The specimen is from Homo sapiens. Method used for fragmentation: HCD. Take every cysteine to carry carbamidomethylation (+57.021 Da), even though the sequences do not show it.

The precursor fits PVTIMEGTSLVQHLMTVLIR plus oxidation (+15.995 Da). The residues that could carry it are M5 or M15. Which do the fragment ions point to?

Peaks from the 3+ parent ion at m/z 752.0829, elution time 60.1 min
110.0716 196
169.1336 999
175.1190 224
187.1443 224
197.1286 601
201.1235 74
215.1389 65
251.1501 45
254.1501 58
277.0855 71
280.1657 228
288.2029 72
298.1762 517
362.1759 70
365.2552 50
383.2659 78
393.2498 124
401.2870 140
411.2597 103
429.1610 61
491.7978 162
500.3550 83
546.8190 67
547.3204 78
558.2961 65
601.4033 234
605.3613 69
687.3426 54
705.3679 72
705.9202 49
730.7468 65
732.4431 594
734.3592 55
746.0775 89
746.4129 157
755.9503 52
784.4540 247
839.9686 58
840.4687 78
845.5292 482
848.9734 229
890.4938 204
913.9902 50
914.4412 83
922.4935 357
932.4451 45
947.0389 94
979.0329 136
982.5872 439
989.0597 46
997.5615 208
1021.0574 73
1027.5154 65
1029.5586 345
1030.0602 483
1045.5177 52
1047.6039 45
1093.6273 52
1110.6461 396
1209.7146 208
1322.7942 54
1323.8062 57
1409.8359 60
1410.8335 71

Evidence: y6+ at 732.4431, y7+ at 845.5292 and y8+ at 982.5872. Fits M5. Does not fit M15. The modification is placed on M5, which gives PVTIM[+15.9949]EGTSLVQHLMTVLIR.

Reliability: 99%
Explained peaks: 110.0716: immonium H, 169.1336: a2+, 175.1190: y1+, 187.1443: int(TI-CO), 197.1286: b2+, 201.1235: int(VT), 215.1389: int(TI), 251.1501: int(HL), 277.0855: int(M[+15.9949]E), 280.1657: b3-H2O+, 288.2029: y2+, 298.1762: b3+, 362.1759: int(TIM[+15.9949]), 383.2659: a4+, 393.2498: b4-H2O+, 401.2870: y3+, 411.2597: b4+, 491.7978: y8++, 500.3550: y4+, 546.8190: y9-H2O++, 547.3204: y9-H2O++ isotope, 558.2961: b5+, 601.4033: y5+, 605.3613: y10++, 687.3426: b6+, 730.7468: prec-CH4SO+++, 732.4431: y6+, 746.0775: prec-H2O+++, 746.4129: prec-NH3+++, 755.9503: y13++, 784.4540: y14++, 839.9686: y15-H2O++, 840.4687: y15-NH3++, 845.5292: y7+, 848.9734: y15++, 890.4938: y16-CH4SO++, 922.4935: y16++, 932.4451: b9+, 947.0389: y17-CH4SO++, 979.0329: y17++, 982.5872: y8+, 997.5615: y18-CH4SO++, 1027.5154: b10-H2O+, 1029.5586: y18++, 1030.0602: y18++ isotope, 1045.5177: b10+, 1093.6273: y9-NH3+, 1110.6461: y9+, 1209.7146: y10+, 1322.7942: y11+, 1323.8062: y11+ isotope, 1409.8359: y12+, 1410.8335: y12+ isotope